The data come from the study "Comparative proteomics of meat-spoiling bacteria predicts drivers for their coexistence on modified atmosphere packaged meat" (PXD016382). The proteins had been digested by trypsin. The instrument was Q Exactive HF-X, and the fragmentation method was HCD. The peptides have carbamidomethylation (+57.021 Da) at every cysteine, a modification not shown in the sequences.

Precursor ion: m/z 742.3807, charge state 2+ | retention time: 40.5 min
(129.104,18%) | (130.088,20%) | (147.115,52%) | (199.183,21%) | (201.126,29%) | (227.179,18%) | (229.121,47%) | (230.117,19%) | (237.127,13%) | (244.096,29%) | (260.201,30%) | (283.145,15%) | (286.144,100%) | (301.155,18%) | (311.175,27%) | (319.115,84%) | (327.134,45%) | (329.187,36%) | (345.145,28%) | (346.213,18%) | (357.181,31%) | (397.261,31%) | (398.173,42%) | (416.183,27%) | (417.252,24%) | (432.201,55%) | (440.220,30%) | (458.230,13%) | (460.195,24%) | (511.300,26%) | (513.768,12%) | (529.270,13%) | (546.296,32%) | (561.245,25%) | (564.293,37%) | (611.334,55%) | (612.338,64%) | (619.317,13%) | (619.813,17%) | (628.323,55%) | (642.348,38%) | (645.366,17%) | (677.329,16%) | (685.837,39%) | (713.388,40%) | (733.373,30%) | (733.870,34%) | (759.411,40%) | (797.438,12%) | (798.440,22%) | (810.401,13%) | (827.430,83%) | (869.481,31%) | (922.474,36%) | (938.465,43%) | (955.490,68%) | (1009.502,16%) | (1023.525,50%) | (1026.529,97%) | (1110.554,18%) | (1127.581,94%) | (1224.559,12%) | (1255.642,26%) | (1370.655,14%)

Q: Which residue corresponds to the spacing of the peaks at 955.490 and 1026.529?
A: The gap amounts to 71.039; the matching residue is alanine (A) at residue mass 71.037.

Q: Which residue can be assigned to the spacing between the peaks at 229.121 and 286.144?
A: gap=57.023; residue=glycine (G); residue mass=57.021

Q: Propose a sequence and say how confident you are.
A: IDGATAQNAMNHIK (99%)

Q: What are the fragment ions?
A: 286.14 is b3 | 1026.53 is y9 | 1127.58 is y10 | 827.43 is y7 | 955.49 is y8 | 628.32 is y12(2+) | 147.12 is y1 | 229.12 is b2 | 938.47 is y8-NH3 | 713.39 is y6 | 685.84 is y13(2+) | 642.35 is y5 | 564.29 is y10(2+) | 329.19 is a4 | 733.87 is precursor-NH3(2+) | 397.26 is y3 | 357.18 is b4 | 440.22 is b5-H2O | 260.20 is y2 | 733.37 is precursor-H2O(2+) | 244.10 is int(DGA) | 201.13 is a2 | 345.15 is int(DGAT) | 511.30 is y4 | 1255.64 is y12 | 130.09 is y1-NH3 | 230.12 is int(GAT) | 129.10 is y1-H2O | 1110.55 is y10-NH3 | 301.16 is int(TAQ) | 619.81 is y12-NH3(2+) | 1009.50 is y9-NH3 | 677.33 is y13-NH3(2+) | 283.15 is int(TAQ-H2O) | 1370.66 is y13 | 810.40 is y7-NH3 | 619.32 is y12-H2O(2+) | 458.23 is b5 | 529.27 is b6 | 513.77 is y9(2+) | 1224.56 is b12

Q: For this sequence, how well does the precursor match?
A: From the calculated m/z, 742.3697, an error of +14.8 ppm follows.

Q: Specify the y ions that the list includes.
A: y1, y2, y3, y4, y5, y6, y7, y8, y9, y10, y12 and y13.